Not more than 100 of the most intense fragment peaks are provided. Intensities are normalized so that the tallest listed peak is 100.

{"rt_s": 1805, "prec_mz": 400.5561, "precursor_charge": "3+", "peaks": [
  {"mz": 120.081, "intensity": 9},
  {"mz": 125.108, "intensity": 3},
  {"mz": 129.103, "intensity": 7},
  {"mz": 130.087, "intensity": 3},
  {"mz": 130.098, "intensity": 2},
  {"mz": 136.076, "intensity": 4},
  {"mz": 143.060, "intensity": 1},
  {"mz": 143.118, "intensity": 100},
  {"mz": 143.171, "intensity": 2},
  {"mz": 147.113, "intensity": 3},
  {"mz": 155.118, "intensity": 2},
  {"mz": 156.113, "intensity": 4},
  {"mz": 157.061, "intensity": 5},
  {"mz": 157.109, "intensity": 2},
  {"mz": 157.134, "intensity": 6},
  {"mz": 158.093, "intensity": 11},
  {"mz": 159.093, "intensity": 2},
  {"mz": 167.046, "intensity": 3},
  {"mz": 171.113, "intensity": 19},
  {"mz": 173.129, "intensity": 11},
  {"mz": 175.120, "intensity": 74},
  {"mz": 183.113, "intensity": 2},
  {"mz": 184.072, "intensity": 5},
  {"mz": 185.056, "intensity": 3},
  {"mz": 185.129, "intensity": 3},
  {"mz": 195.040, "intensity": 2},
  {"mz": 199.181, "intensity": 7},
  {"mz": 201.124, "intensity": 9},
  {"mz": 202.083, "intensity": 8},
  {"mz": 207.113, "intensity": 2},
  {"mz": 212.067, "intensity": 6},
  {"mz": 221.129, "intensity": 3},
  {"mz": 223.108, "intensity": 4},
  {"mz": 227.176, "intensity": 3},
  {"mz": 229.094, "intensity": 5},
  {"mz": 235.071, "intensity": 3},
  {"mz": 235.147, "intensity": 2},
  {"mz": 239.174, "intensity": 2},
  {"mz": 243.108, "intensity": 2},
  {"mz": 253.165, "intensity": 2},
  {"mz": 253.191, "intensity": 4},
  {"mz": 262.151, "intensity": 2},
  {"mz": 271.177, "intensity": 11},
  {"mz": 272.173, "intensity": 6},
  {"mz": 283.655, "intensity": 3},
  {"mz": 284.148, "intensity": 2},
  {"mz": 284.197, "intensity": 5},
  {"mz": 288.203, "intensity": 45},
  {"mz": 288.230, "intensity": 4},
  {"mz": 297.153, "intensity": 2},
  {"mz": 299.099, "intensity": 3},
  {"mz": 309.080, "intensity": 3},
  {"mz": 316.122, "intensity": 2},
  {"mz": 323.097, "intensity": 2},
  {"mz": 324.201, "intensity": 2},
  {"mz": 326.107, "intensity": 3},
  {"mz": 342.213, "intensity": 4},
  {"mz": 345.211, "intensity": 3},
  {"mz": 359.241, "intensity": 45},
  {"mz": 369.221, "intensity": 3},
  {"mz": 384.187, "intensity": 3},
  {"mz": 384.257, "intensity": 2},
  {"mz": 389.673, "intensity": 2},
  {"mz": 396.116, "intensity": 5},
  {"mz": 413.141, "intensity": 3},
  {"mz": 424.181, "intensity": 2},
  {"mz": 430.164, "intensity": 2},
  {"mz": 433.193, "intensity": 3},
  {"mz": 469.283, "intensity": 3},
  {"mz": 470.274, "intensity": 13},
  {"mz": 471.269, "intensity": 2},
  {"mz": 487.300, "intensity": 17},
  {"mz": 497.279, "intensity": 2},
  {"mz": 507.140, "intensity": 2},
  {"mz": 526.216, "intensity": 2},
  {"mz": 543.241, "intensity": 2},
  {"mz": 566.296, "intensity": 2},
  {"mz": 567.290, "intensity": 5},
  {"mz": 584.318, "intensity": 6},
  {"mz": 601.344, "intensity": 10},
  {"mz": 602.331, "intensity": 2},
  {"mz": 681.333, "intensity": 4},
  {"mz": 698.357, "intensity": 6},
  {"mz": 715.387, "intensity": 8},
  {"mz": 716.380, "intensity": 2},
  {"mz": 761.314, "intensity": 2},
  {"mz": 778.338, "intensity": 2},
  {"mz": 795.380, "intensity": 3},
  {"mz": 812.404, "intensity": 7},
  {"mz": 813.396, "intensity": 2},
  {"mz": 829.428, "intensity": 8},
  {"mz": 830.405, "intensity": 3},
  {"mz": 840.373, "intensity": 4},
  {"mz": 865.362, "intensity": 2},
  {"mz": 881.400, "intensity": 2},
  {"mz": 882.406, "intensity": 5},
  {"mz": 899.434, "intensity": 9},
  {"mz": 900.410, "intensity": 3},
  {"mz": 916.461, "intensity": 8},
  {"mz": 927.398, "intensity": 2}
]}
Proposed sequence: GLLSNNNQALR
ID confidence: high, 99%
Calculated monoisotopic mass: 1198.6418 Da; Explained intensity: 70%; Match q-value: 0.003; Source protein: Ras GTPase-activating protein-binding protein 1 (G3BP1, Q13283); Location: 96-106; Organism: Homo sapiens; Order taken from the database: G1-L2
Matched peaks: 175.120 [y1], 288.203 [y2], 359.241 [y3], 487.300 [y4], 601.344 [y5], 715.387 [y6], 829.428 [y7], 916.461 [y8], 171.113 [b2], 284.197 [b3], 157.109 [y1-18], 158.093 [y1-17], 271.177 [y2-17], 342.213 [y3-17], 470.274 [y4-17], 584.318 [y5-17], 698.357 [y6-17], 812.404 [y7-17], 899.434 [y8-17], 143.118 [a2], 157.134 [internal AL-28], 173.129 [internal LS-28], 183.113 [internal LS-18], 184.072 [internal SN-18], 185.129 [internal AL], 199.181 [internal LL-28], 201.124 [internal LS], 202.083 [internal SN], 227.176 [internal LL], 229.094 [internal NN], 243.108 [internal NQ]

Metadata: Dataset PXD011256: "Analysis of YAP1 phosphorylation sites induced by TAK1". In terms of species, the sample is from Homo sapiens. Sample details: strain: HEK293T; material: cells; genotype: Flag-YAP with HA-TAK1 overexpression; extract: anti-Flag immunoprecipitate (YAP). Cleaved with trypsin. Run on LTQ Orbitrap Elite, fragmented with HCD.